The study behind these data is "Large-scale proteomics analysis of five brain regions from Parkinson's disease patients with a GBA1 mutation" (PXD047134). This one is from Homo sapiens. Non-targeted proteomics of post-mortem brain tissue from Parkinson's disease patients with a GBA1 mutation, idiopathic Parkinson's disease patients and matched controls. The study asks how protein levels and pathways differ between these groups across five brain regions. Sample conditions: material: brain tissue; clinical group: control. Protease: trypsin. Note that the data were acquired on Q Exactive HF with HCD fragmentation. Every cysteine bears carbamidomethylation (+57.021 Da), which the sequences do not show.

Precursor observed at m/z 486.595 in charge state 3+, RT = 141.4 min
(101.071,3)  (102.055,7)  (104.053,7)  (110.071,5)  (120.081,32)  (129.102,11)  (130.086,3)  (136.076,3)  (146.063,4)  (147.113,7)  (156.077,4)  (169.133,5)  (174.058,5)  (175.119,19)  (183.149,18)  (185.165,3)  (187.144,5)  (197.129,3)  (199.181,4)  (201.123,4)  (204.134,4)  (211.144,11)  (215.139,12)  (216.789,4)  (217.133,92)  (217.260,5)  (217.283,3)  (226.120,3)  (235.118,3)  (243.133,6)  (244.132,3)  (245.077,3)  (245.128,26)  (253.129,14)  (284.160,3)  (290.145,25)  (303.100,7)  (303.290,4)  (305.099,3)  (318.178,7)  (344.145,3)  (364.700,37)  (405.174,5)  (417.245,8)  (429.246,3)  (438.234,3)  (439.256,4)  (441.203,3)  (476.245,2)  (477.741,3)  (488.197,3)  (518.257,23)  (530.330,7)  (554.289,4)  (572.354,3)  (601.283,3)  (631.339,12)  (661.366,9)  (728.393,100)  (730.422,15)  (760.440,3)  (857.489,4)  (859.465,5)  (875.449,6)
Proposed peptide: GSVEDIPVMLVGNK
How sure: highly likely, 90%
PTMs: none
Matched intensity: 13%
Bond coverage: 9 of 13
Organism: Homo sapiens
Measured neutral mass: 1456.763 Da
Annotation:
m/z 102.055: imm. E
m/z 104.053: imm. M
m/z 129.102: y1-18
m/z 130.086: y1-17
m/z 147.113: y1
m/z 226.120: b3-18
m/z 244.132: b3
m/z 318.178: y3
m/z 417.245: y4
m/z 429.246: y8(2+)
m/z 488.197: b5
m/z 530.330: y5
m/z 601.283: b6
m/z 661.366: y6
m/z 760.440: y7
m/z 857.489: y8